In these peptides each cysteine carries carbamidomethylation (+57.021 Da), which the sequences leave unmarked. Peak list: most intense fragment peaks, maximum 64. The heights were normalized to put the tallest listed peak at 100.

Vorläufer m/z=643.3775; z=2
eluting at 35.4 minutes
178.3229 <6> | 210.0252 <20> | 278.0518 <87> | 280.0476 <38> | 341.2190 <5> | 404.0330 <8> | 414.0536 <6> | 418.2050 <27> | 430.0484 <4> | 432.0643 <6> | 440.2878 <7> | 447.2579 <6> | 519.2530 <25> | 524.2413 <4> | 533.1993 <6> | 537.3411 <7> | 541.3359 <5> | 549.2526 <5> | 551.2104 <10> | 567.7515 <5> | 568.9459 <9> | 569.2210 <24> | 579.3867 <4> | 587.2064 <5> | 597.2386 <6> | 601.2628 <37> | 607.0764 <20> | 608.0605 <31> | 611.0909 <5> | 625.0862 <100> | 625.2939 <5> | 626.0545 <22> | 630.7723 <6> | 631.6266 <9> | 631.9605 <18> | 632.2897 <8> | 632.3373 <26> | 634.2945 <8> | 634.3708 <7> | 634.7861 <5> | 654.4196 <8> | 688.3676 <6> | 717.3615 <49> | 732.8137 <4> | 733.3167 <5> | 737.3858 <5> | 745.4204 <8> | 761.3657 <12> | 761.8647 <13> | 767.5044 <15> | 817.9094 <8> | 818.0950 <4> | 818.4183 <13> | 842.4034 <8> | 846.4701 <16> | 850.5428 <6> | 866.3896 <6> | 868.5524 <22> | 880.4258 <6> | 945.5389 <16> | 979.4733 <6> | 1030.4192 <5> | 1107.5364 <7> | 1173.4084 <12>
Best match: AVAVVTLITN[+0.9840]GAR
Estimated confidence: moderate
Alternative assignments: AVAVVTLITNGAR[+0.9840] - very weak
Localization is not certain.
Fragment matches under the best match:
341.2190  b4
418.2050  y4
440.2878  b5
519.2530  y5
541.3359  b6
632.3373  y6
634.3708  p-H2O^2
654.4196  b7
745.4204  y7
767.5044  b8
846.4701  y8
850.5428  b9-H2O
868.5524  b9
945.5389  y9

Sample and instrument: Material from Staphylococcus aureus was analysed. Activity-based protein profiling was used to find active retaining glycosidases in methicillin-resistant Staphylococcus aureus as possible drug targets. Live USA300 JE2 cells were labelled with a cocktail of three biotinylated glycosidase probes or with DMSO vehicle, in three biological replicates, and the probe-bound proteins were enriched on streptavidin and identified by LC-MS/MS. Candidate enzymes were then tested by CRISPRi silencing for growth, biofilm formation and virulence. The sample: strain: USA300 JE2; material: cells; medium: tryptic soy agar with 100 mM MgCl2; time: 24 h growth; extract: streptavidin enrichment of probe-labelled proteins. Peptides were produced with trypsin as the protease. Instrument: LTQ Orbitrap; fragmentation: CID.